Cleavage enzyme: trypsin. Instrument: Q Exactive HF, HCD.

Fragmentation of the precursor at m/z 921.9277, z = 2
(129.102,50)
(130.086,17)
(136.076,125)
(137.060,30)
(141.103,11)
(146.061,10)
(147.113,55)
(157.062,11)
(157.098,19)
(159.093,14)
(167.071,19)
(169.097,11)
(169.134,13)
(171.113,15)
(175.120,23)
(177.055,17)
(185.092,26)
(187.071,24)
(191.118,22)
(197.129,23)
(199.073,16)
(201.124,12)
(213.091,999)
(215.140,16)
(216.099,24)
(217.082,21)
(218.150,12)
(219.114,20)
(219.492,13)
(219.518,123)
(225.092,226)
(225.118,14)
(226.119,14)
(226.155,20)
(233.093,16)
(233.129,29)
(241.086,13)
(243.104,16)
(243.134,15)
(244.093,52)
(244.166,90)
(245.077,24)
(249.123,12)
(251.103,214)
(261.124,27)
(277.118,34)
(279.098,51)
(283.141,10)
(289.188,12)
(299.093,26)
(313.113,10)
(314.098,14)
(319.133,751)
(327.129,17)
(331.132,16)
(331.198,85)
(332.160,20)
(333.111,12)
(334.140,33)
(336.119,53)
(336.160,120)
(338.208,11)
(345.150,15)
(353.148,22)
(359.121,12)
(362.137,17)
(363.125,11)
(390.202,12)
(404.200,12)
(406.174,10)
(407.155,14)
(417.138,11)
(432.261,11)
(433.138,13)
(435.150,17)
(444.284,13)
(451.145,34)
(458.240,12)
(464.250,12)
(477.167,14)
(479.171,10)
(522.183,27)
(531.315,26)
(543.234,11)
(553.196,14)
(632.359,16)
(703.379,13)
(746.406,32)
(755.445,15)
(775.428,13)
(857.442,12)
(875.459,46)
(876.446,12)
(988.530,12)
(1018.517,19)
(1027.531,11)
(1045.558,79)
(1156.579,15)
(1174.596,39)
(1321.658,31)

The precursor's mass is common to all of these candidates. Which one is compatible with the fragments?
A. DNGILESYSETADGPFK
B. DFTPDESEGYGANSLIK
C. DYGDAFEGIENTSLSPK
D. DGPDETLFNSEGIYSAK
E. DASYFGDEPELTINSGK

Candidate C. Counting the matched b and y ions gives 1 for A, 1 for B, 15 for C, 2 for D and 2 for E.

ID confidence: 99%
Peak annotations:
a2+: 251.103
immonium Y: 136.076
y2+: 244.166
y3+: 331.198
y10+: 1045.558
y1+: 147.113
b3+: 336.119
int GDA: 244.093
b2+: 279.098
y1-H2O+: 129.102
y11+: 1174.596
b4+: 451.145
int DAF: 334.140
y7+: 746.406
y12+: 1321.658
b5+: 522.183
y5+: 531.315
y2-H2O+: 226.155
y1-NH3+: 130.086
y6+: 632.359
y11-H2O+: 1156.579
int YGDA: 407.155
b4-H2O+: 433.138
y4+: 444.284
y9+: 988.530
y8-H2O+: 857.442